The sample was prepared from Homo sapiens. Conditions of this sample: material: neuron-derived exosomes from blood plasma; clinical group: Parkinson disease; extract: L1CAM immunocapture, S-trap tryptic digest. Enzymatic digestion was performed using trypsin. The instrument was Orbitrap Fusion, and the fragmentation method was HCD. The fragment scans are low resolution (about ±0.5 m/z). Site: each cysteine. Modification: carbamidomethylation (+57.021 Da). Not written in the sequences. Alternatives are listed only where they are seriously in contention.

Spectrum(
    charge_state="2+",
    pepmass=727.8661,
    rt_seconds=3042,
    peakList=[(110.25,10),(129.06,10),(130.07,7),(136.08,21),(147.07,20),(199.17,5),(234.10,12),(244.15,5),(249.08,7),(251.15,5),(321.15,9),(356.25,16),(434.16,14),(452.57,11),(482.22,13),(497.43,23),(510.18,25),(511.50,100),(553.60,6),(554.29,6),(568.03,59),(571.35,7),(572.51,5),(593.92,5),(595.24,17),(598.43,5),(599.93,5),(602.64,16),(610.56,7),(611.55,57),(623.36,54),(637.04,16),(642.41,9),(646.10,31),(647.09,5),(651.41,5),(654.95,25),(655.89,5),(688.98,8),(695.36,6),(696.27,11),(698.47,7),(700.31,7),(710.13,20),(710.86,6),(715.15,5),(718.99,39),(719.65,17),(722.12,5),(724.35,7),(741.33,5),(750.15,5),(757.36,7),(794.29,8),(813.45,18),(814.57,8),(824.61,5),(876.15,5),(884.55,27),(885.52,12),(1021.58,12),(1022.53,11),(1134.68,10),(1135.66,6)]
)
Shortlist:
- RLLEGEDAHLSSQ 99%
Modified residues: none | Formula: C60H99N19O23 | Error: +1.0 ppm | Explained intensity: 52% | Backbone bonds with an ion: 7 of 12 | From protein: Keratin, type I cytoskeletal 16 (KRT16, P08779) | Position in protein: 419-431 | Neutral mass: 1453.718 Da | Specificity: one end was not made by the enzyme | Residues whose order the peaks leave open: R1-E6
Peak assignments: 110.25 (Imm-H) | 129.06 (y1-H2O+ or a1+) | 147.07 (y1+) | 234.10 (y2+) | 321.15 (y3+) | 434.16 (y4+) | 511.50 (b9++) | 554.29 (y5-NH3+) | 568.03 (b10++) | 571.35 (y5+) | 611.55 (b11++) | 642.41 (y6+) | 654.95 (b12++) | 698.47 (b6+) | 718.99 (p-H2O++) | 757.36 (y7+) | 813.45 (b7+) | 814.57 (b7+ iso1) | 884.55 (b8+) | 885.52 (b8+ iso1) | 1021.58 (b9+) | 1134.68 (b10+) | 1135.66 (b10+ iso1)